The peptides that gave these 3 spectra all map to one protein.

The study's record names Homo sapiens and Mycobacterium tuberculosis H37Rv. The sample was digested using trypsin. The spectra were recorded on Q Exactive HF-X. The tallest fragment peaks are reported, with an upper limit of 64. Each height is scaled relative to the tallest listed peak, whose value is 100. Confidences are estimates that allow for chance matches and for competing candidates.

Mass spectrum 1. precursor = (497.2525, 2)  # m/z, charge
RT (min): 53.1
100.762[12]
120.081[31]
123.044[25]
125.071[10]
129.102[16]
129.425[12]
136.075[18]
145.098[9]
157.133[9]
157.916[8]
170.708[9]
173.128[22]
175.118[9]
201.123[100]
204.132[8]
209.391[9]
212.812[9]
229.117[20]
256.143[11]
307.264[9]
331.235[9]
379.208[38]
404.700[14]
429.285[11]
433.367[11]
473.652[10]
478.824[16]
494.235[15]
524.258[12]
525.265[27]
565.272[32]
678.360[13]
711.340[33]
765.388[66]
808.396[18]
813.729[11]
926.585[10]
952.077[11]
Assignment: DLSLADFGR [secure, 99%]
Ions assigned:
100.762[12] "?"
120.081[31] "imm(F)"
123.044[25] "?"
125.071[10] "?"
129.102[16] "?"
129.425[12] "?"
136.075[18] "?"
145.098[9] "?"
157.133[9] "?"
157.916[8] "?"
170.708[9] "?"
173.128[22] "?"
175.118[9] "y(1)"
201.123[100] "a(2)"
204.132[8] "?"
209.391[9] "?"
212.812[9] "?"
229.117[20] "b(2)"
256.143[11] "?"
307.264[9] "?"
331.235[9] "?"
379.208[38] "y(3)"
404.700[14] "?"
429.285[11] "?"
433.367[11] "?"
473.652[10] "?"
478.824[16] "?"
494.235[15] "y(4)"
524.258[12] "?"
525.265[27] "?"
565.272[32] "y(5)"
678.360[13] "y(6)"
711.340[33] "?"
765.388[66] "y(7)"
808.396[18] "?"
813.729[11] "?"
926.585[10] "?"
952.077[11] "?"

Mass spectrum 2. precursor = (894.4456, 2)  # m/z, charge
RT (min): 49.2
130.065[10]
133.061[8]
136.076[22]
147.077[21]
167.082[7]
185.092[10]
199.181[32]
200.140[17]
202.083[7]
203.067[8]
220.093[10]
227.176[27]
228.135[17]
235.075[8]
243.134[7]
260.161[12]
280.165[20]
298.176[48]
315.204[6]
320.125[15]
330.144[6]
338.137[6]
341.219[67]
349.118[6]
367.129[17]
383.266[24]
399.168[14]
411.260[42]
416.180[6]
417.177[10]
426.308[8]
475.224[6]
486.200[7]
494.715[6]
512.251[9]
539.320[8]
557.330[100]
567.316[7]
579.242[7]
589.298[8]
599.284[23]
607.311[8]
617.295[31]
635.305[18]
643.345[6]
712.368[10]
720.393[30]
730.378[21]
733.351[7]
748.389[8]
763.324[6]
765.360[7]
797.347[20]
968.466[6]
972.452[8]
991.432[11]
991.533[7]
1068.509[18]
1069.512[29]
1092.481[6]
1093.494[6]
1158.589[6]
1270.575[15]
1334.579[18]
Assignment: LLNLGNATGHPSFVM[Oxidation]SN [secure, 99%]
Ions assigned:
130.065[10] "?"
133.061[8] "y(1)"
136.076[22] "?"
147.077[21] "?"
167.082[7] "?"
185.092[10] "?"
199.181[32] "a(2)"
200.140[17] "?"
202.083[7] "y(2)-H2O"
203.067[8] "y(2)-NH3"
220.093[10] "y(2)"
227.176[27] "b(2)"
228.135[17] "?"
235.075[8] "?"
243.134[7] "?"
260.161[12] "?"
280.165[20] "?"
298.176[48] "?"
315.204[6] "?"
320.125[15] "?"
330.144[6] "?"
338.137[6] "?"
341.219[67] "b(3)"
349.118[6] "y(3)-H2O"
367.129[17] "y(3)"
383.266[24] "?"
399.168[14] "?"
411.260[42] "?"
416.180[6] "?"
417.177[10] "?"
426.308[8] "?"
475.224[6] "?"
486.200[7] "?"
494.715[6] "?"
512.251[9] "?"
539.320[8] "?"
557.330[100] "?"
567.316[7] "?"
579.242[7] "?"
589.298[8] "?"
599.284[23] "?"
607.311[8] "?"
617.295[31] "?"
635.305[18] "?"
643.345[6] "?"
712.368[10] "?"
720.393[30] "?"
730.378[21] "?"
733.351[7] "y(7)-CH4SO"
748.389[8] "?"
763.324[6] "?"
765.360[7] "?"
797.347[20] "y(7)"
968.466[6] "?"
972.452[8] "?"
991.432[11] "y(9)"
991.533[7] "b(10)"
1068.509[18] "?"
1069.512[29] "?"
1092.481[6] "y(10)"
1093.494[6] "y(10) iso1"
1158.589[6] "b(12)-NH3"
1270.575[15] "y(13)-CH4SO"
1334.579[18] "y(13)"

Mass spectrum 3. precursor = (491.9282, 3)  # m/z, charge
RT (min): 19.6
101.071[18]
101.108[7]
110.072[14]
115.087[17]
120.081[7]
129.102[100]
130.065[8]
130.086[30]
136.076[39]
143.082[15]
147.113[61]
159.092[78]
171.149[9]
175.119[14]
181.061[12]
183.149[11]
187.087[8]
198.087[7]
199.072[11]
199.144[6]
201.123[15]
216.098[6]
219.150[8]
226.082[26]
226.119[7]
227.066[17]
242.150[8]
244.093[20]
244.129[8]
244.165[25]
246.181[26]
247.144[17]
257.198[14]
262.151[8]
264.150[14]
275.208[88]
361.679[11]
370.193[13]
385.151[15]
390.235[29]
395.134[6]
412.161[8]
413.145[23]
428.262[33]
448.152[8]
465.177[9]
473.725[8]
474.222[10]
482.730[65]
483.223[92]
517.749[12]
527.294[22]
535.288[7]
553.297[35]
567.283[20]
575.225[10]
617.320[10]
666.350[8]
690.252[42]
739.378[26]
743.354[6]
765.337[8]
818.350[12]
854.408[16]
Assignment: AAVVVGPHGTPDEPK [secure, 99%]
Ions assigned:
101.071[18] "?"
101.108[7] "imm(K)"
110.072[14] "imm(H)"
115.087[17] "a(2)"
120.081[7] "?"
129.102[100] "y(1)-H2O"
130.065[8] "?"
130.086[30] "y(1)-NH3"
136.076[39] "?"
143.082[15] "b(2)"
147.113[61] "y(1)"
159.092[78] "?"
171.149[9] "?"
175.119[14] "?"
181.061[12] "?"
183.149[11] "?"
187.087[8] "?"
198.087[7] "?"
199.072[11] "?"
199.144[6] "?"
201.123[15] "?"
216.098[6] "?"
219.150[8] "?"
226.082[26] "?"
226.119[7] "?"
227.066[17] "?"
242.150[8] "b(3)"
244.093[20] "?"
244.129[8] "?"
244.165[25] "y(2)"
246.181[26] "?"
247.144[17] "?"
257.198[14] "?"
262.151[8] "?"
264.150[14] "?"
275.208[88] "?"
361.679[11] "?"
370.193[13] "?"
385.151[15] "?"
390.235[29] "?"
395.134[6] "?"
412.161[8] "?"
413.145[23] "?"
428.262[33] "?"
448.152[8] "?"
465.177[9] "?"
473.725[8] "?"
474.222[10] "?"
482.730[65] "?"
483.223[92] "?"
517.749[12] "y(10)²⁺"
527.294[22] "?"
535.288[7] "?"
553.297[35] "?"
567.283[20] "y(11)²⁺"
575.225[10] "?"
617.320[10] "?"
666.350[8] "y(13)²⁺"
690.252[42] "?"
739.378[26] "?"
743.354[6] "y(7)"
765.337[8] "?"
818.350[12] "?"
854.408[16] "?"

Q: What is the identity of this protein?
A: Adenosylhomocysteinase (ahcY, P9WGV3, Mycobacterium tuberculosis).

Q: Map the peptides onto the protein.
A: DLSLADFGR (25-33), AAVVVGPHGTPDEPK (104-118), LLNLGNATGHPSFVMSN (407-423).

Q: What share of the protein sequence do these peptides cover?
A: They cover 8% of the protein, 41 of its 495 residues.